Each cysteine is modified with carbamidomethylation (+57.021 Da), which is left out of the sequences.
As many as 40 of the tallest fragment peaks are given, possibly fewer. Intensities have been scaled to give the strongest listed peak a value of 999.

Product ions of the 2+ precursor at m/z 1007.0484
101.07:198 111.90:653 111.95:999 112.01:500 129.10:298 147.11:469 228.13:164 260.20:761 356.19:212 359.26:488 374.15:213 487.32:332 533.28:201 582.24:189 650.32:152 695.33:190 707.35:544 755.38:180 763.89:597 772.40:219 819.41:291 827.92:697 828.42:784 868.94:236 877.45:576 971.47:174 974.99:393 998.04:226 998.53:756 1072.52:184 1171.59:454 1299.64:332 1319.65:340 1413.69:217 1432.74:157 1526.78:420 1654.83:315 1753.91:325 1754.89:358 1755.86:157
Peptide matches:
#1 MGGQLGGDRVTVQNLQVLK [very high, 99%]
Modified residues: none
Calculated mass: 2012.0837 Da
Explained intensity: 71%
Backbone bonds with an ion: 10 of 18
Assignments:
101.07 198 imm(Q)
111.90 653 n/a
111.95 999 n/a
112.01 500 n/a
129.10 298 y(1)-H2O
147.11 469 y(1)
228.13 164 int. VQ
260.20 761 y(2)
356.19 212 int. QNL
359.26 488 y(3)
374.15 213 b(4)
487.32 332 y(4)
533.28 201 n/a
582.24 189 n/a
650.32 152 b(13)^2
695.33 190 n/a
707.35 544 b(14)^2
755.38 180 b(15)-NH3^2
763.89 597 b(15)^2
772.40 219 n/a
819.41 291 b(16)-NH3^2
827.92 697 b(16)^2
828.42 784 b(16)^2 iso1
868.94 236 b(17)-NH3^2
877.45 576 b(17)^2
971.47 174 b(10)
974.99 393 n/a
998.04 226 prec-H2O^2
998.53 756 prec-NH3^2
1072.52 184 b(11)
1171.59 454 b(12)
1299.64 332 b(13)
1319.65 340 n/a
1413.69 217 b(14)
1432.74 157 n/a
1526.78 420 b(15)
1654.83 315 b(16)
1753.91 325 b(17)
1754.89 358 n/a
1755.86 157 n/a

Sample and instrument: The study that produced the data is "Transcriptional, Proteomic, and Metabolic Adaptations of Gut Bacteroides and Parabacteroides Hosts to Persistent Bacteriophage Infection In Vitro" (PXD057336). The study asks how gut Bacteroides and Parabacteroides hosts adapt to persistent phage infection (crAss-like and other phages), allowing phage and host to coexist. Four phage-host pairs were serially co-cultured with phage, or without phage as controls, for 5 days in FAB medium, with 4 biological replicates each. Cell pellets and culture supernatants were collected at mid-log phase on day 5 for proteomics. The protease here was trypsin. Instrument: Orbitrap Exploris 480; fragmentation: HCD.